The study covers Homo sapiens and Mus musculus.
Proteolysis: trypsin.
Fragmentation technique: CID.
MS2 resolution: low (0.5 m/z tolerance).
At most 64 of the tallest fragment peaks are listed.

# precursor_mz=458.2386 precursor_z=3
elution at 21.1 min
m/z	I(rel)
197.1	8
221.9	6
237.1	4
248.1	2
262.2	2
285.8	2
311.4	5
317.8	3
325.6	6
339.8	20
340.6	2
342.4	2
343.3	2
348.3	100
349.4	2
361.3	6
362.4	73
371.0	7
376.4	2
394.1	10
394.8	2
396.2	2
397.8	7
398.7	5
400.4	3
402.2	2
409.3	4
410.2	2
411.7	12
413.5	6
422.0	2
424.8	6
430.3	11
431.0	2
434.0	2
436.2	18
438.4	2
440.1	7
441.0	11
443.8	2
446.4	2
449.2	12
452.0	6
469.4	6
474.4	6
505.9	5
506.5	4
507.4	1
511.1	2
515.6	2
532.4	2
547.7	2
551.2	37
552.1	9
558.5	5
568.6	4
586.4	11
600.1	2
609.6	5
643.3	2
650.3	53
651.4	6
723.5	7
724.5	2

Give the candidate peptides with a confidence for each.
[TMT6plex]-LGWHVDC[Carbamidomethyl]TR
Confidence: 98%
Alternative assignments: n/a

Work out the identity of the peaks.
{"b(1)": 343.3, "b(4)++": 362.4, "y(6)++": 394.1, "b(2)": 400.4, "b(5)++": 411.7, "y(3)": 436.2, "b(6)++": 469.4, "y(4)": 551.2, "y(4) 13C": 552.1, "a(3)": 558.5, "b(3)": 586.4, "y(5)": 650.3, "y(5) 13C": 651.4, "b(4)": 723.5, "b(4) 13C": 724.5}

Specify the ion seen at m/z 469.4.
Ion b(6)++ is the peak at m/z 469.4: the first 6 residues (LGWHVD), charge 2+.